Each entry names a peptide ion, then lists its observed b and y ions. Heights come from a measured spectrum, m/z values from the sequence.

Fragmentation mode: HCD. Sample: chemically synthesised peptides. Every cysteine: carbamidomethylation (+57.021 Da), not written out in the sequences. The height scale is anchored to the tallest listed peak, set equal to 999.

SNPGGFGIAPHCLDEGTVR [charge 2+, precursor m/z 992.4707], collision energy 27
mz: 175.119, int: 55 [y1]
mz: 202.082, int: 55 [b2]
mz: 356.156, int: 14 [b4]
mz: 413.178, int: 28 [b5]
mz: 432.257, int: 69 [y4]
mz: 560.246, int: 55 [b6]
mz: 561.299, int: 180 [y5]
mz: 592.280, int: 28 [y10++]
mz: 617.268, int: 69 [b7]
mz: 627.798, int: 28 [y11++]
mz: 676.326, int: 28 [y6]
mz: 684.340, int: 14 [y12++]
mz: 712.851, int: 69 [y13++]
mz: 730.352, int: 111 [b8]
mz: 786.385, int: 55 [y14++]
mz: 789.410, int: 42 [y7]
mz: 801.389, int: 139 [b9]
mz: 814.896, int: 55 [y15++]
mz: 843.407, int: 28 [y16++]
mz: 891.933, int: 999 [y17++]
mz: 949.441, int: 125 [y8]
mz: 1035.501, int: 55 [b11]
mz: 1086.500, int: 28 [y9]
mz: 1183.552, int: 694 [y10]
mz: 1254.590, int: 402 [y11]
mz: 1367.674, int: 42 [y12]
mz: 1423.642, int: 55 [b14]
mz: 1424.695, int: 194 [y13]
mz: 1571.763, int: 28 [y14]
mz: 1628.785, int: 28 [y15]
mz: 1685.806, int: 28 [y16]

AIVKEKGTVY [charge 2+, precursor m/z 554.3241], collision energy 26
mz: 182.081, int: 290 [y1]
mz: 185.128, int: 899 [b2]
mz: 281.150, int: 200 [y2]
mz: 284.197, int: 260 [b3]
mz: 412.729, int: 110 [y7++]
mz: 462.263, int: 999 [y8++]
mz: 463.787, int: 609 [b9++]
mz: 518.805, int: 90 [y9++]
mz: 541.334, int: 100 [b5]
mz: 567.314, int: 90 [y5]
mz: 669.429, int: 100 [b6]
mz: 696.356, int: 350 [y6]
mz: 726.451, int: 100 [b7]
mz: 824.451, int: 649 [y7]
mz: 827.499, int: 190 [b8]
mz: 923.520, int: 899 [y8]
mz: 926.567, int: 180 [b9]

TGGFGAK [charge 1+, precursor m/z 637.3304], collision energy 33
mz: 147.113, int: 390 [y1]
mz: 159.076, int: 70 [b2]
mz: 216.098, int: 350 [b3]
mz: 218.150, int: 280 [y2]
mz: 275.171, int: 999 [y3]
mz: 363.166, int: 40 [b4]
mz: 420.188, int: 140 [b5]
mz: 422.240, int: 400 [y4]
mz: 479.261, int: 410 [y5]
mz: 491.225, int: 200 [b6]
mz: 536.283, int: 280 [y6]

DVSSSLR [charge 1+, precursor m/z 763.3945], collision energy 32
mz: 175.119, int: 450 [y1]
mz: 215.103, int: 120 [b2]
mz: 302.135, int: 140 [b3]
mz: 375.235, int: 90 [y3]
mz: 462.267, int: 70 [y4]
mz: 549.299, int: 120 [y5]
mz: 648.367, int: 999 [y6]

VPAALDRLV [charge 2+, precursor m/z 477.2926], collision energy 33
mz: 118.086, int: 30 [y1]
mz: 197.128, int: 110 [b2]
mz: 231.170, int: 10 [y2]
mz: 268.166, int: 40 [b3]
mz: 339.203, int: 20 [b4]
mz: 387.271, int: 70 [y3]
mz: 418.753, int: 10 [b8++]
mz: 427.758, int: 999 [y8++]
mz: 502.298, int: 110 [y4]
mz: 615.382, int: 210 [y5]
mz: 686.420, int: 519 [y6]
mz: 757.457, int: 709 [y7]
mz: 854.509, int: 210 [y8]

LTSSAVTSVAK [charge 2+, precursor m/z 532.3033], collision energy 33
mz: 147.113, int: 80 [y1]
mz: 215.139, int: 330 [b2]
mz: 218.150, int: 130 [y2]
mz: 317.218, int: 80 [y3]
mz: 404.250, int: 150 [y4]
mz: 505.298, int: 310 [y5]
mz: 604.366, int: 280 [y6]
mz: 675.404, int: 270 [y7]
mz: 762.436, int: 310 [y8]
mz: 849.468, int: 999 [y9]
mz: 950.515, int: 350 [y10]

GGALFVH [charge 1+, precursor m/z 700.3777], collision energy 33
mz: 156.077, int: 999 [y1]
mz: 186.087, int: 130 [b3]
mz: 255.145, int: 599 [y2]
mz: 299.171, int: 370 [b4]
mz: 402.214, int: 220 [y3]
mz: 446.240, int: 360 [b5]
mz: 515.298, int: 60 [y4]
mz: 545.308, int: 90 [b6]

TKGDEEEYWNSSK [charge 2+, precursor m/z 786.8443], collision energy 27
mz: 147.113, int: 50 [y1]
mz: 230.150, int: 330 [b2]
mz: 234.145, int: 90 [y2]
mz: 287.171, int: 40 [b3]
mz: 321.177, int: 110 [y3]
mz: 402.198, int: 100 [b4]
mz: 435.220, int: 160 [y4]
mz: 531.241, int: 60 [b5]
mz: 621.299, int: 170 [y5]
mz: 660.284, int: 40 [b6]
mz: 670.276, int: 10 [b11++]
mz: 736.320, int: 270 [y12++]
mz: 784.362, int: 150 [y6]
mz: 789.326, int: 80 [b7]
mz: 913.405, int: 130 [y7]
mz: 952.389, int: 90 [b8]
mz: 1042.448, int: 150 [y8]
mz: 1138.469, int: 80 [b9]
mz: 1171.490, int: 130 [y9]
mz: 1252.512, int: 60 [b10]
mz: 1286.517, int: 100 [y10]
mz: 1339.544, int: 40 [b11]
mz: 1343.539, int: 999 [y11]
mz: 1426.576, int: 30 [b12]

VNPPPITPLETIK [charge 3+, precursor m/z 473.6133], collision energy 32
mz: 147.113, int: 605 [y1]
mz: 214.119, int: 999 [b2]
mz: 260.197, int: 158 [y2]
mz: 302.189, int: 105 [y5++]
mz: 311.171, int: 53 [b3]
mz: 350.716, int: 447 [y6++]
mz: 361.245, int: 158 [y3]
mz: 408.224, int: 368 [b4]
mz: 490.287, int: 184 [y4]
mz: 505.277, int: 263 [b5]
mz: 554.834, int: 210 [y10++]
mz: 603.371, int: 394 [y5]
mz: 618.361, int: 263 [b6]
mz: 660.382, int: 79 [y12++]
mz: 700.424, int: 263 [y6]
mz: 719.409, int: 79 [b7]
mz: 801.472, int: 105 [y7]
mz: 1011.608, int: 105 [y9]
mz: 1108.661, int: 53 [y10]

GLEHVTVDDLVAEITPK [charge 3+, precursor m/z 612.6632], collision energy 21
mz: 147.113, int: 20 [y1]
mz: 171.113, int: 30 [b2]
mz: 244.166, int: 120 [y2]
mz: 329.692, int: 40 [y6++]
mz: 345.213, int: 120 [y3]
mz: 379.226, int: 130 [y7++]
mz: 426.217, int: 10 [b8++]
mz: 435.768, int: 20 [y8++]
mz: 458.297, int: 70 [y4]
mz: 483.730, int: 160 [b9++]
mz: 536.283, int: 20 [b5]
mz: 540.272, int: 310 [b10++]
mz: 587.340, int: 210 [y5]
mz: 589.806, int: 200 [b11++]
mz: 625.325, int: 60 [b12++]
mz: 637.330, int: 20 [b6]
mz: 658.377, int: 999 [y6]
mz: 689.846, int: 70 [b13++]
mz: 736.399, int: 40 [b7]
mz: 746.388, int: 20 [b14++]
mz: 757.445, int: 370 [y7]
mz: 796.912, int: 40 [b15++]
mz: 851.426, int: 30 [b8]
mz: 870.529, int: 20 [y8]
mz: 966.453, int: 280 [b9]
mz: 985.556, int: 10 [y9]
mz: 1079.537, int: 390 [b10]
mz: 1178.605, int: 30 [b11]
mz: 1378.685, int: 10 [b13]